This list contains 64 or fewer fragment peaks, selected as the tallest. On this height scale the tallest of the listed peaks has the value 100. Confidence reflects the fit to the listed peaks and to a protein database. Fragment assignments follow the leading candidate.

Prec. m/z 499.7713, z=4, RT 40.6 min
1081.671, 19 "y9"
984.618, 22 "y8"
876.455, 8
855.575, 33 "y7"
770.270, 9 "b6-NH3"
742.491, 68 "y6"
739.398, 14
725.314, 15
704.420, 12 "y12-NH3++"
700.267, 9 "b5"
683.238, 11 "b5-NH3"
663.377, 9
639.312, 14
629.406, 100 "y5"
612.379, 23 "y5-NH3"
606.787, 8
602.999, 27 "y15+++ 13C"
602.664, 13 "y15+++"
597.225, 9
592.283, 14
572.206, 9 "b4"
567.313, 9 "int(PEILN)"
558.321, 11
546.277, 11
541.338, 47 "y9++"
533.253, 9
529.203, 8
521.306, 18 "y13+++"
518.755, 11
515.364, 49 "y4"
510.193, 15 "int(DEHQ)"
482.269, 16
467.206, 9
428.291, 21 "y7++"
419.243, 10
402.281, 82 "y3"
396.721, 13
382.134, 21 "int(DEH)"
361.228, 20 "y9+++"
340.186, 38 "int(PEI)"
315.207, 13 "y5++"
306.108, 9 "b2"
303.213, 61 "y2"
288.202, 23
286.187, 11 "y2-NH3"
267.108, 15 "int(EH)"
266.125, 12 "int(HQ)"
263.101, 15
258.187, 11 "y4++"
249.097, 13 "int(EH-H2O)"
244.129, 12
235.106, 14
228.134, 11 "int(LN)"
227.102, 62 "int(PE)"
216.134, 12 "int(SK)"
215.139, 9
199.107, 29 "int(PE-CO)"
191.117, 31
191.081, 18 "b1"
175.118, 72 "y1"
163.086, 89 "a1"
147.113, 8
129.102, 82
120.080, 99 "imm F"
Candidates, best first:
1. [Carbamyl]-FDEHQSKPEILNLVKR | 99%
Molecular formula: C88H142N26O27
Precursor mass error: +1.2 ppm
Explained intensity: 76%
Bond coverage: 14 of 15
Protein's organism: Homo sapiens
Neutral mass: 1995.056 Da

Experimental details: Material from Homo sapiens was analysed. Sample details: clinical group: histologically normal; time: fetal; material: testis; extract: basic reversed-phase peptide fractionation; method: basic reversed-phase fractionation, LTQ Orbitrap Elite; fraction: 27. Cleaved with trypsin. These are HCD spectra.